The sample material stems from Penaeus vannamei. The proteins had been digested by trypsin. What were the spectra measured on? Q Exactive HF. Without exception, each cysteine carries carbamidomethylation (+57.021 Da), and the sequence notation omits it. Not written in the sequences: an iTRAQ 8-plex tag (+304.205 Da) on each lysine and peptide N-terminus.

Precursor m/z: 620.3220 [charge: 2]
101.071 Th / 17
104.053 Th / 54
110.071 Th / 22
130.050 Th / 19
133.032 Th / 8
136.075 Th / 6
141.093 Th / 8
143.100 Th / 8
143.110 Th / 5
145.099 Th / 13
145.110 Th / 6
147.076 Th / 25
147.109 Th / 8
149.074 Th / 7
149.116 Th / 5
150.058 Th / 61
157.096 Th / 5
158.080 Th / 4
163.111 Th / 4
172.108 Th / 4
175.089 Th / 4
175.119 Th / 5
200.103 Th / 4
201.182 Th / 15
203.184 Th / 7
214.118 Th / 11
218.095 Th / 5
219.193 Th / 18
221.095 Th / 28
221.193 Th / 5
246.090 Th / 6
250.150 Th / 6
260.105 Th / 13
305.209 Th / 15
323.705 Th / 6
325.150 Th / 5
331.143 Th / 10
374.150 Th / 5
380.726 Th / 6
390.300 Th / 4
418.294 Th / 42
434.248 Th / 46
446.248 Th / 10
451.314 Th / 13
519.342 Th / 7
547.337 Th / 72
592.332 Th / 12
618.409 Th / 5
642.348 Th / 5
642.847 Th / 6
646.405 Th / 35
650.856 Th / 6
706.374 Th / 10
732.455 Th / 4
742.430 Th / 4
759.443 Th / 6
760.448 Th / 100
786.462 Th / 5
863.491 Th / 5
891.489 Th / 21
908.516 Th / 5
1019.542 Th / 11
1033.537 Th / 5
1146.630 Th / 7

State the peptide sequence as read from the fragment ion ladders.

The neutral mass calculated from the precursor m/z 620.3220 and charge 2+ is 1238.629 Da.

b series, N-terminal residue first, counted from a proton (1.007):
b1 418.294: +417.287 = L/I with the terminal +304.21
b2 547.337: +129.043 = E
b3 646.405: +99.068 = V
b4 760.448: +114.043 = N
b5 891.489: +131.041 = M
b6 1019.542: +128.053 = Q
Delta mass, final b ion to full peptide (MH+ minus water): 202.08 = a gap that could be A + M, or T + T

These steps get as far as LEVNMQ[202.08], leaving the gaps open. Any L could be I.

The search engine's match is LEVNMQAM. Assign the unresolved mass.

202.08: AM, 202.078 by calculation
Peptide mass: 1238.631 Da (calculated).

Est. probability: 0.99
Annotation: 150.058 -> y1, 221.095 -> y2, 418.294 -> b1, 547.337 -> b2, 646.405 -> b3, 760.448 -> b4, 891.489 -> b5, 1019.542 -> b6, 331.143 -> y3-18, 742.430 -> b4-18, 390.300 -> a1, 519.342 -> a2, 618.409 -> a3, 732.455 -> a4, 863.491 -> a5, 172.108 -> internal QA-28, 200.103 -> internal QA, 214.118 -> internal VN, 218.095 -> internal NM-28, 246.090 -> internal NM, 260.105 -> internal MQ, 374.150 -> internal NMQ, 101.071 -> immonium Q, 104.053 -> immonium M, 305.209 -> tag ion